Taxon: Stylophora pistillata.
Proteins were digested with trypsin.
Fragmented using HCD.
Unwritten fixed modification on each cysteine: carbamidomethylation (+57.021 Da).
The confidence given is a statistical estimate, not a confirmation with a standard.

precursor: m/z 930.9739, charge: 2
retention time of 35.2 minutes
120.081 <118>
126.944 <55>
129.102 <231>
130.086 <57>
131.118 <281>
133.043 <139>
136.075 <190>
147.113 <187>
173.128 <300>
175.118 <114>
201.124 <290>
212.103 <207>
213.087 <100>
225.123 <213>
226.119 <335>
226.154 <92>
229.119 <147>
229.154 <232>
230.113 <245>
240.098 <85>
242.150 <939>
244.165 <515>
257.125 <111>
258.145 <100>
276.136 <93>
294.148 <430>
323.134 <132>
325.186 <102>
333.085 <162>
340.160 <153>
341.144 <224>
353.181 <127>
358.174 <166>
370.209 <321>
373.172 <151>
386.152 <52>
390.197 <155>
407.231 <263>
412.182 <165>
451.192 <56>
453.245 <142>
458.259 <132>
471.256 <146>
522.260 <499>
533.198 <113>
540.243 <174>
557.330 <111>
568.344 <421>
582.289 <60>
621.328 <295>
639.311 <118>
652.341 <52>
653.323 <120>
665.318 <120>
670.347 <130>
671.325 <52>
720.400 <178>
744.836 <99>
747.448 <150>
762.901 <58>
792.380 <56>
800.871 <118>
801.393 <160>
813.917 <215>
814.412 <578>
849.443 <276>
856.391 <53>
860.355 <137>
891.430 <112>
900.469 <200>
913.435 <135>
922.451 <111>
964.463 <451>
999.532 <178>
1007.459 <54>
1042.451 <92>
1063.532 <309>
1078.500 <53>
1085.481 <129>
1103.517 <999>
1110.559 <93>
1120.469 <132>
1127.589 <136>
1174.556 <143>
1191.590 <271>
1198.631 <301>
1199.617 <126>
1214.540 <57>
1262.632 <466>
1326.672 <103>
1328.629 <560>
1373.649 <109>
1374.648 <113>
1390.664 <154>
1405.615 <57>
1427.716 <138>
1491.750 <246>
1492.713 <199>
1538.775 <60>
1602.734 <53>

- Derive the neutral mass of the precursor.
  By the relation M = (m/z − 1.00728) × 2, M is 1859.933 Da.

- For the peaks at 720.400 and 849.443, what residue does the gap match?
  Measured gap 129.043 versus residue mass 129.043: a match to glutamate (E).

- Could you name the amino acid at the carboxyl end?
  K = lysine.

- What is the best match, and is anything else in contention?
  LQQTQAQVDEVVDIM[Oxidation]K
Estimated confidence: 99%

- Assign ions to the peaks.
  y1 147.11, y2 294.15, y3 407.23, y4 522.26, y5 621.33, y6 720.40, y7 849.44, y8 964.46, y9 1063.53, y10 1191.59, y11 1262.63, y13 1491.75, b2 242.15, b3 370.21, b4 471.26, b6 670.35, y1-H2O 129.10, y1-NH3 130.09, y2-H2O 276.14, y4-CH4SO 458.26, y5-CH4SO 557.33, y8-CH4SO 900.47, y9-CH4SO 999.53, y10-CH4SO 1127.59, y10-NH3 1174.56, y11-CH4SO 1198.63, y12-NH3 1373.65, y14-H2O^2+ 801.39, b2-NH3 225.12, b3-NH3 353.18, b4-H2O 453.25, b5-NH3 582.29, b6-H2O 652.34, b6-NH3 653.32, prec-NH3^2+ 922.45, internal QQT-H2O 340.16, internal QQT 358.17, y12-NH3 M+1 1374.65

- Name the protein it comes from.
  Vesicle-associated membrane protein 3 (VAMP3, A0A2B4SE54), residues 78 to 93.

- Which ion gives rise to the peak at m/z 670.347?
  m/z 670.347 = b6; the first 6 residues (LQQTQA), charge 1+.

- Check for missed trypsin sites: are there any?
  The peptide contains none.

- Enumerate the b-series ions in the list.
  b2, b3, b4 and b6.